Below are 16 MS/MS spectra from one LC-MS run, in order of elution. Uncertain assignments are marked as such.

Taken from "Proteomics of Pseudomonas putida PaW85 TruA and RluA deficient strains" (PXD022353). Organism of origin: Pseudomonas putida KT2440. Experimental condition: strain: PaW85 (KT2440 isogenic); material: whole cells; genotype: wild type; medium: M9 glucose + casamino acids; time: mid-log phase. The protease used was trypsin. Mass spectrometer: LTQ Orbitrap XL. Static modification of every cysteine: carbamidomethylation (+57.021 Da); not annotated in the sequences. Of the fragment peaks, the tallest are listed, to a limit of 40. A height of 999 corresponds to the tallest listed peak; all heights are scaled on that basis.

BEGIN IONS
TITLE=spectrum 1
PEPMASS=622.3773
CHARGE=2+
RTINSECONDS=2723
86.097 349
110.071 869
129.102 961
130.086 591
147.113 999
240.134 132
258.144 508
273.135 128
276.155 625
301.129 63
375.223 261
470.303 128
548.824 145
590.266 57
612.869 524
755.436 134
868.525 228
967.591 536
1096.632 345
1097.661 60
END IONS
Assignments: 147.113: y1, 276.155: y2, 375.223: y3, 755.436: b6, 868.525: b7, 967.591: b8, 1096.632: b9, 548.824: b9++, 129.102: y1-H2O, 130.086: y1-NH3, 258.144: y2-H2O, 612.869: p-H2O++, 86.097: Imm-L/I
Top hit: ILRDEKIVEK with an M+1 precursor
Conf.: highly likely, 85%
Alternatives: nothing close
From protein: Polyamine:pyruvate transaminase (spuC-II, Q88CJ8)
Order not shown by the fragments: I1-K6

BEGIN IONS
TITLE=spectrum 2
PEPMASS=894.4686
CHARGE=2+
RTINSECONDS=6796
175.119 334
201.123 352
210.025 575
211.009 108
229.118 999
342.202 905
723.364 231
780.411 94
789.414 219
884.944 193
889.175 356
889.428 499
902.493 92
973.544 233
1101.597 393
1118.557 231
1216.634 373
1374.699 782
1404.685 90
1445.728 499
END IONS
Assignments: 175.119: y1, 789.414: y6, 902.493: y7, 973.544: y8, 1101.597: y10, 1216.634: y11, 1374.699: y13, 1445.728: y14, 723.364: y14++, 229.118: b2, 342.202: b3, 201.123: a2
Top hit: DLLAGTDGAAIEQQTKR with an M+1 precursor
Conf.: almost certain, 99%
Alternatives: nothing close
From protein: Chaperone protein HscA homolog (hscA, Q88PK4)
Order not shown by the fragments: D1-L2, G5-T6, G8-A9, E12-K16

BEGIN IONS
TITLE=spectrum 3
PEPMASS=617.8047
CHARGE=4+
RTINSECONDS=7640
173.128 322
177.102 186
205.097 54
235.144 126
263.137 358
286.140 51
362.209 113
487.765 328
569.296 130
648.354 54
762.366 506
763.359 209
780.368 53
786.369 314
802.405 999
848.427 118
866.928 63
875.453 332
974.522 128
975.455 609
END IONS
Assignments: 780.368: y6, 802.405: y13++, 866.928: y14++, 975.455: y16++, 205.097: b2, 762.366: y6-H2O, 875.453: y7-H2O, 974.522: y8-H2O, 487.765: y8-H2O++, 177.102: a2
Top hit: GFISIGCEPCTRPVLPNQHER with an M+1 precursor
Conf.: highly likely, 90%
Alternatives: nothing close
From protein: Adenosine 5'-phosphosulfate reductase (cysH, Q88KG2)
Order not shown by the fragments: G1-F2, I3-I5, G6-C7, P9-L15, P16-R21

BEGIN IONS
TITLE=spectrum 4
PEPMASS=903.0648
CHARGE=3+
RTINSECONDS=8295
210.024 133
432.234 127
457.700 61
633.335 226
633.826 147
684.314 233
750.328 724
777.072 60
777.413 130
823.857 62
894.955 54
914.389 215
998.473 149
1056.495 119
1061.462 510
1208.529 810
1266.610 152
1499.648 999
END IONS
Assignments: 432.234: y3, 684.314: y5, 998.473: y9, 1499.648: y14, 750.328: y14++, 823.857: y15++, 914.389: b9, 457.700: b9++, 1061.462: b10, 1208.529: b11
Top hit: GSRPDAN[+0.9840]NTFFPSDSDGSAVHDWAR
Conf.: about even, 50%
Alternatives: GSRPDANN[+0.9840]TFFPSDSDGSAVHDWAR (less likely, 30%)
These differ only in where the modification sits.

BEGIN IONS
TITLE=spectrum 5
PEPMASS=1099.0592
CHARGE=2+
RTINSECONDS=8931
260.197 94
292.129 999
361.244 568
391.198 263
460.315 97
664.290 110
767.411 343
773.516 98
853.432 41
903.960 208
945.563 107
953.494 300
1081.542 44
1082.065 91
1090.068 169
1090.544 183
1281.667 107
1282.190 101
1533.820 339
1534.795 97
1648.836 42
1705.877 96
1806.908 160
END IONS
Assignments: 260.197: y2, 361.244: y3, 460.315: y4, 773.516: y7, 945.563: y9, 1533.820: y15, 767.411: y15++, 1648.836: y16, 1705.877: y17, 853.432: y17++, 1806.908: y18, 903.960: y18++, 953.494: y19++, 292.129: b2, 391.198: b3, 664.290: b6, 1090.068: p-H2O++, 1090.544: p-NH3++
Top hit: YQVTGN[+0.9840]GGSMQKGDSLLVTLK
Conf.: almost certain, 99%
Alternatives: nothing close
Precursor mass error: -2.6 ppm
From protein: Uncharacterized protein (PP_1648, Q88MC5)
Order not shown by the fragments: Y1-Q2, G7-K12, G13-D14, S15-L17, L20-K21

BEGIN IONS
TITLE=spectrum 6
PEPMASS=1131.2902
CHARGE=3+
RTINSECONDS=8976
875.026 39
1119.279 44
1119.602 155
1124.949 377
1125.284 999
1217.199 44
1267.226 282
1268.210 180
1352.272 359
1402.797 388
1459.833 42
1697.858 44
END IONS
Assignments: 875.026: y16++, 1267.226: y23++, 1352.272: y25++, 1402.797: y26++, 1124.949: p-H2O+++, 1125.284: p-NH3+++
Top hit: QTDELTGLTNIEVLDVKDRPAAGKEIRPAIK with an M+1 precursor
Conf.: about even, 55%
Alternatives: nothing close

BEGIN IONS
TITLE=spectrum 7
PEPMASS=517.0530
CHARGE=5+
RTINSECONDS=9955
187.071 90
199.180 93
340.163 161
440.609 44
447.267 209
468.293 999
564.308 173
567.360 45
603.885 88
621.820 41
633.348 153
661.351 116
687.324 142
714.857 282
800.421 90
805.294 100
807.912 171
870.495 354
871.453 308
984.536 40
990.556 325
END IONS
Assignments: 447.267: y4, 633.348: y5, 990.556: y8, 564.308: y9++, 621.820: y10++, 714.857: y11++, 807.912: y13++
Top hit: YGHYSVAGESVWDHPFLWGSKR with an M+3 precursor
Conf.: highly likely, 90%
Alternatives: nothing close
Order not shown by the fragments: Y1-E9, S10-V11, P15-L17, G19-R22

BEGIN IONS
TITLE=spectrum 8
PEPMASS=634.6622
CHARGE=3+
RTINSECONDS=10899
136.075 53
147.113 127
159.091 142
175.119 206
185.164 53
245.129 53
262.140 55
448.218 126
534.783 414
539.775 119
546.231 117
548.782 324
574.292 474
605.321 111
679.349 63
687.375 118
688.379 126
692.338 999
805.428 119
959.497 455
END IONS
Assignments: 147.113: y1, 262.140: y2, 448.218: y3, 692.338: y5, 805.428: y6, 959.497: b9, 548.782: b10++, 605.321: b11++, 539.775: b10-H2O++, 245.129: PF internal, 546.231: PFWD internal, 159.091: Imm-W
Top hit: GVMRDIVTSHLPFWDK with an M+1 precursor
Conf.: highly likely, 90%
Alternatives: nothing close
From protein: S-ureidoglycine aminohydrolase (allE, Q88H35)
Order not shown by the fragments: G1-S9, P12-F13

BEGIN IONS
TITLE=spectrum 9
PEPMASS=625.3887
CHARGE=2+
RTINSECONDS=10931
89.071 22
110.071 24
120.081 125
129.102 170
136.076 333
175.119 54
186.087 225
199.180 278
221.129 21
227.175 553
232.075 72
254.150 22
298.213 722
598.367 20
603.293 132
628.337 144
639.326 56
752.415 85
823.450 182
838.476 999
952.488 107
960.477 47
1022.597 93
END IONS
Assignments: 628.337: y6, 838.476: y8, 1022.597: y10, 227.175: b2, 298.213: b3, 199.180: a2
Top hit: LLALPLPEGVRA with an M+1 precursor
Conf.: more likely than not, 80%
Alternatives: nothing close

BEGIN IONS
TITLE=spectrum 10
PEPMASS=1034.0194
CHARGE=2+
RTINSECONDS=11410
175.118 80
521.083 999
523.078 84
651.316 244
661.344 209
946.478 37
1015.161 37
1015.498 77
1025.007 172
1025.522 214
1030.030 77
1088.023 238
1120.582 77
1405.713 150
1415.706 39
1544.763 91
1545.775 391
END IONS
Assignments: 175.118: y1, 661.344: y6, 946.478: y9, 1415.706: y13, 651.316: b5, 1120.582: b9, 1405.713: b12, 1025.007: p-NH3++
Top hit: RHEIDQLLDVADAASAWR with an M+1 precursor
Conf.: about even, 60%
Alternatives: nothing close

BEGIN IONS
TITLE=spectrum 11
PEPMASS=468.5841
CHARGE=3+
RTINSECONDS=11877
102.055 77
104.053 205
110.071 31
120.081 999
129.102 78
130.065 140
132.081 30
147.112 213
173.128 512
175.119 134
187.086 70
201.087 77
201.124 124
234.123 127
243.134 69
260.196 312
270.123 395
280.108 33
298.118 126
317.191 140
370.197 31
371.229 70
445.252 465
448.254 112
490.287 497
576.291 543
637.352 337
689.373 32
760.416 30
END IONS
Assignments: 175.119: y1, 317.191: y3, 445.252: y4, 576.291: y5, 689.373: y6, 760.416: y7, 201.124: b2, 173.128: a2, 102.055: Imm-E, 104.053: Imm-M
Top hit: TVAEIEALMQAAR with an M+1 precursor
Conf.: almost certain, 98%
Alternatives: nothing close
From protein: Xaa-Pro aminopeptidase (pepP, Q88CI1)
Order not shown by the fragments: T1-V2, A3-E6

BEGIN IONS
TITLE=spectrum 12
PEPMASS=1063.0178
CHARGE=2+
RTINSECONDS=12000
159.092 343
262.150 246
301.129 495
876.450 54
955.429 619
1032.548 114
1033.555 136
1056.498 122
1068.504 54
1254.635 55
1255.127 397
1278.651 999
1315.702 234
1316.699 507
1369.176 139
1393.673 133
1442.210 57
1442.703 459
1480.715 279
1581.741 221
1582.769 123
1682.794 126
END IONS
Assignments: 262.150: y2, 955.429: y8, 1068.504: y9, 1278.651: y11, 1393.673: y12, 1480.715: y13, 1581.741: y14, 1682.794: y15
Top hit: LAEQTTSDPLIAQMFTDSR with an M+1 precursor
Conf.: highly likely, 90%
Alternatives: nothing close
From protein: Aerotaxis receptor (PP_2111, Q88L25)
Order not shown by the fragments: L1-Q4, P9-L10, A12-D17, S18-R19

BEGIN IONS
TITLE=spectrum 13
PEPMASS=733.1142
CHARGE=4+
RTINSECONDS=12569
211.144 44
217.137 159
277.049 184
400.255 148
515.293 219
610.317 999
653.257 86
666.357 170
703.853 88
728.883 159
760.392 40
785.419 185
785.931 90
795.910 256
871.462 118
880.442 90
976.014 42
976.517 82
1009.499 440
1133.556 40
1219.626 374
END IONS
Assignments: 515.293: y5, 871.462: y8, 728.883: y12++, 785.419: y13++, 976.014: y17++, 653.257: b5, 976.517: y17++ M+1
Top hit: MKDYDPNNPGNILFYFKQEVTAPAR with an M+1 precursor
Conf.: more likely than not, 80%
Alternatives: nothing close

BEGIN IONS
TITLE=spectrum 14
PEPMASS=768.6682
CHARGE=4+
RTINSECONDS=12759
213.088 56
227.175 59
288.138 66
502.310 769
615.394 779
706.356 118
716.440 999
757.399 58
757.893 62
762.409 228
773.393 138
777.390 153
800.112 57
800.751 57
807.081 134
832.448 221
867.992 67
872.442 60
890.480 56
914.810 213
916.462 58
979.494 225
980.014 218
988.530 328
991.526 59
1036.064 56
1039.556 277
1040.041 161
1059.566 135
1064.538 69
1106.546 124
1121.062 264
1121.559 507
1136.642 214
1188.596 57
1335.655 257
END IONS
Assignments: 502.310: y4, 615.394: y5, 716.440: y6, 867.992: y15++, 288.138: b3, 1188.596: b10, 1335.655: b11, 1121.062: b19++, 1121.559: b19++ M+1
Top hit: VGMVFQHFELFPHLTITENLTIAQRK with an M+2 precursor
Conf.: highly likely, 90%
Alternatives: nothing close
From protein: Glutamate / aspartate ABC transporter-ATP binding subunit (gltL, Q88NY5)
Order not shown by the fragments: V1-M3, V4-L10, P12-N19, A23-K26

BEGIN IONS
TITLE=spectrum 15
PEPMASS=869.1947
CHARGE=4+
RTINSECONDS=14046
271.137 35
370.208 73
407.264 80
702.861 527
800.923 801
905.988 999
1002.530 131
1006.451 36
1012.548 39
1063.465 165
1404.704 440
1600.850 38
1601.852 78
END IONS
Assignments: 1404.704: y12, 702.861: y12++, 1600.850: y14, 800.923: y14++, 905.988: y16++, 1012.548: y18++, 1006.451: b8, 1063.465: b9, 271.137: GVN internal, 370.208: VGVN internal, 407.264: VPLP internal, 1601.852: y14 M+1
Top hit: LFCDEIEVGMVGVNVPLPVPVAYHSFGGWKR with an M+1 precursor
Conf.: about even, 60%
Alternatives: nothing close

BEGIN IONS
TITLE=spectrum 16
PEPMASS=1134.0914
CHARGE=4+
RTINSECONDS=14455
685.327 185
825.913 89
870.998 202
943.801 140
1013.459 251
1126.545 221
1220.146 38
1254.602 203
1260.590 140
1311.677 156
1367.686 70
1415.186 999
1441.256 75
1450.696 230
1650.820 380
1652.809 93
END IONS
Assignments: 685.327: y5, 1013.459: y8, 1126.545: y9, 1254.602: y10, 1367.686: y11, 1650.820: y13, 825.913: y13++, 870.998: b17++
Top hit: VKLNTTLKTESVVAGQAPQVDEELVETPWLQIDNVFYEAR with an M+3 precursor
Conf.: about even, 55%
Alternatives: nothing close